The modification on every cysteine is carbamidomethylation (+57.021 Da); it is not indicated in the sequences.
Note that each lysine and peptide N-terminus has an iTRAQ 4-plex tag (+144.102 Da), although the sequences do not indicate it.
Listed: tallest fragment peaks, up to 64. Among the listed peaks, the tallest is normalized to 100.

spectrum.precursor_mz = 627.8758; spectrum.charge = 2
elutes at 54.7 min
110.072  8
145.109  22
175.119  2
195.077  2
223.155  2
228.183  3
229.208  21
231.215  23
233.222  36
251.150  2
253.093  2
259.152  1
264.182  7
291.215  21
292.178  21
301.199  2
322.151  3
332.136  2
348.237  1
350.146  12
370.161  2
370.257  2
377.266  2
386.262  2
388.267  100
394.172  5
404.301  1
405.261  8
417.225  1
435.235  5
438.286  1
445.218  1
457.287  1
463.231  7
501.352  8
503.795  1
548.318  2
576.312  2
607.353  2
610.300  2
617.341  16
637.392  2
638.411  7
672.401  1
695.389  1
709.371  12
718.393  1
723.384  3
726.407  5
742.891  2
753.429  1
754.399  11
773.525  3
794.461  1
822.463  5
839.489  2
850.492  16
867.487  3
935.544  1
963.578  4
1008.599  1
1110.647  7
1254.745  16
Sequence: FLPDHLPK
Estimated confidence: 99%
Modified residues: only the fixed ones; Elemental formula: C55[13C]6H95N13[15N]2O13; Monoisotopic mass: 1253.7376 Da; Bond coverage: 6 of 7; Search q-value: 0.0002; Observed mass: 1253.737 Da
What each peak is:
110.072  8 [imm(H)]
145.109  22 [tag ion]
175.119  2 [unassigned]
195.077  2 [unassigned]
223.155  2 [internal-HL-CO]
228.183  3 [unassigned]
229.208  21 [unassigned]
231.215  23 [unassigned]
233.222  36 [unassigned]
251.150  2 [internal-HL]
253.093  2 [internal-DH]
259.152  1 [unassigned]
264.182  7 [a1]
291.215  21 [y1]
292.178  21 [b1]
301.199  2 [unassigned]
322.151  3 [unassigned]
332.136  2 [unassigned]
348.237  1 [unassigned]
350.146  12 [internal-PDH]
370.161  2 [unassigned]
370.257  2 [y2-H2O]
377.266  2 [a2]
386.262  2 [unassigned]
388.267  100 [y2]
394.172  5 [unassigned]
404.301  1 [unassigned]
405.261  8 [b2]
417.225  1 [unassigned]
435.235  5 [unassigned]
438.286  1 [unassigned]
445.218  1 [unassigned]
457.287  1 [unassigned]
463.231  7 [internal-LPDH]
501.352  8 [y3]
503.795  1 [unassigned]
548.318  2 [unassigned]
576.312  2 [unassigned]
607.353  2 [unassigned]
610.300  2 [unassigned]
617.341  16 [b4]
637.392  2 [unassigned]
638.411  7 [y4]
672.401  1 [unassigned]
695.389  1 [unassigned]
709.371  12 [unassigned]
718.393  1 [unassigned]
723.384  3 [unassigned]
726.407  5 [a5]
742.891  2 [unassigned]
753.429  1 [unassigned]
754.399  11 [b5]
773.525  3 [unassigned]
794.461  1 [unassigned]
822.463  5 [unassigned]
839.489  2 [a6]
850.492  16 [y6]
867.487  3 [b6]
935.544  1 [unassigned]
963.578  4 [y7]
1008.599  1 [unassigned]
1110.647  7 [unassigned]
1254.745  16 [parent]

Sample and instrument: The biological source of the sample is Neisseria gonorrhoeae. Conditions of this sample: material: cells; medium: GC agar; time: 20 h growth; extract: whole-cell lysate, tryptic peptides; itraq channels: reference strain ATCC 49226 (114) and three cephalosporin-resistant clinical isolates (115, 116, 117). Enzyme: trypsin. For these measurements the instrument was Q Exactive.